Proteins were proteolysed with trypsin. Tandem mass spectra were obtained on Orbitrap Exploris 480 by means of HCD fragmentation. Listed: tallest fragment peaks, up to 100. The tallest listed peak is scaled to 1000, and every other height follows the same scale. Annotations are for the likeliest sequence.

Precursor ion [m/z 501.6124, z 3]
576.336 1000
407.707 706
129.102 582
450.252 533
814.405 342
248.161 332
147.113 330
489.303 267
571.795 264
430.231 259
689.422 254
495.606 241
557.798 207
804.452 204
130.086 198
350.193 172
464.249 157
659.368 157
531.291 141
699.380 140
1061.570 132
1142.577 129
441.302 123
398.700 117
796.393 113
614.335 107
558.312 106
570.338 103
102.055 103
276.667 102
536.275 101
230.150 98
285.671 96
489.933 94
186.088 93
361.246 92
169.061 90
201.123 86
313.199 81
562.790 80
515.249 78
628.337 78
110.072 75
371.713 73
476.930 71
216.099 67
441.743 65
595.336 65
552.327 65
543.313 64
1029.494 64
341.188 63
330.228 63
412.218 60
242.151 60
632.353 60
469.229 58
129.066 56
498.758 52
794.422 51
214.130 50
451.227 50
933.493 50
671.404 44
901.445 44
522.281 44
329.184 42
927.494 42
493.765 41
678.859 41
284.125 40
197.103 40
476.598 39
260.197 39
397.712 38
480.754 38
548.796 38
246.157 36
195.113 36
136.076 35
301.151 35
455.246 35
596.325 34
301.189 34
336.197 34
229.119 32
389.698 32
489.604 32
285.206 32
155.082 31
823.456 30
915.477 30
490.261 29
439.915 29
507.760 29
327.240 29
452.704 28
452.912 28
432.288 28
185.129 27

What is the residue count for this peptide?
The peptide has 14 residues.

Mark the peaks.
- y_1, 147.113
- y_2, 248.161
- y_3, 361.246
- y_4, 432.288
- y_5, 489.303
- y_6, 576.336
- y_7, 689.422
- y_8, 804.452
- y_9, 933.493
- b_2, 214.130
- b_3, 313.199
- b_5, 570.338
- b_5++, 285.671
- b_6, 699.380
- b_6++, 350.193
- b_7, 814.405
- b_7++, 407.707
- b_8, 927.494
- b_8++, 464.249
- b_9++, 507.760
- b_10++, 536.275
- b_11, 1142.577
- b_11++, 571.795
- b_12++, 628.337
- b_13++, 678.859
- y_1-H2O, 129.102
- y_1-NH3, 130.086
- y_2-H2O, 230.150
- y_7-H2O, 671.404
- y_9-H2O, 915.477
- b_2-NH3, 197.103
- b_5-H2O, 552.327
- b_5-H2O++, 276.667
- b_6-H2O++, 341.188
- b_7-H2O, 796.393
- b_7-H2O++, 398.700
- b_8-H2O++, 455.246
- b_9-H2O++, 498.758
- b_11-H2O++, 562.790
- a_3, 285.206
- precursor-H2O+++, 495.606
- GA internal, 129.066
- AL internal, 185.129
- IS internal, 201.123
- SGA internal, 216.099
- DI internal, 229.119
- GAL internal, 242.151
- ISGA internal, 329.184
- immonium E, 102.055

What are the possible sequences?
GRVKEEDISGALTK - confident

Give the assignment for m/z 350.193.
The annotation at m/z 350.193 is b_6++, which stands for the first 6 residues (GRVKEE), charge 2+.

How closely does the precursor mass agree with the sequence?
Expected m/z 501.6106; deviation +3.6 ppm.

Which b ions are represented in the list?
b2, b3, b5, b6, b7, b8, b9, b10, b11, b12 and b13.